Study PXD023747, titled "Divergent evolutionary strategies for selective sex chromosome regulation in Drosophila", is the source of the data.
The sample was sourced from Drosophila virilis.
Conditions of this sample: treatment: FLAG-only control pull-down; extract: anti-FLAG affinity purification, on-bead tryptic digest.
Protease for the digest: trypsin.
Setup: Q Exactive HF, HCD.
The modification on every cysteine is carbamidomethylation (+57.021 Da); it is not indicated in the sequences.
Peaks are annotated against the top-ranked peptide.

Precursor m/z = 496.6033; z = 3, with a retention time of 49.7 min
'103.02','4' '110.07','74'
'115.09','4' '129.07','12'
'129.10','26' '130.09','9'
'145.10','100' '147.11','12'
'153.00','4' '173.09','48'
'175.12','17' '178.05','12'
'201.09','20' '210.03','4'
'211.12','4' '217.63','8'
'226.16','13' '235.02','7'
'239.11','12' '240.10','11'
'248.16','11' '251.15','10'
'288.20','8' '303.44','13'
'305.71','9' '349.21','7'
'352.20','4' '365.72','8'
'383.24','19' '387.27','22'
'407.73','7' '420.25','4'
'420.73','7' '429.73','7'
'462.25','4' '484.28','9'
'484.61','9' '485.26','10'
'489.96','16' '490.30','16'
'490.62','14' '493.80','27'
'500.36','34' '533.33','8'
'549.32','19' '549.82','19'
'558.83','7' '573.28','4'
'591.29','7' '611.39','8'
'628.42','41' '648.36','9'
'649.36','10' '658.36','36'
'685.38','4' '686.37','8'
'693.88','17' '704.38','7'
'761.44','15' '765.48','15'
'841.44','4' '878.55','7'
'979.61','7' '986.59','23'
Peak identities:
  147.11 y1 +K
  248.16 y2 +T
  349.21 y3 +T
  420.25 y4 +A
  533.33 y5 +L
  648.36 y6 +D
  761.44 y7 +L
  986.59 y9 +PK
  493.80 y9 2+
  658.36 y12 2+ +AEE
  693.88 y13 2+ +A
  173.09 b2 +TA
  420.73 b8 2+
  129.10 y1-H2O
  130.09 y1-NH3
  549.32 y10-H2O 2+
  649.36 y12-H2O 2+
  145.10 a2
  549.82 y10-H2O 2+ isotope
Proposed peptide: TAAEEPKLDLATTK
How sure: 0.99
Other candidates: none in contention
Mods: none; Calculated mass: 1486.7879 Da; Error: +0.1 ppm; Bonds covered: 10 of 13; Protein: [histone H3]-lysine(36) N-trimethyltransferase (Dvir\GJ13235, B4LGJ8); Protein positions: 661-674; Species: Drosophila virilis
Probable co-eluting peptide: QQLHTLHQIVLR/3 at m/z 495.96, with y1 175.12, y2 288.20, y3 387.27, y4 500.36, y5 628.42, y6 765.48, y8 979.61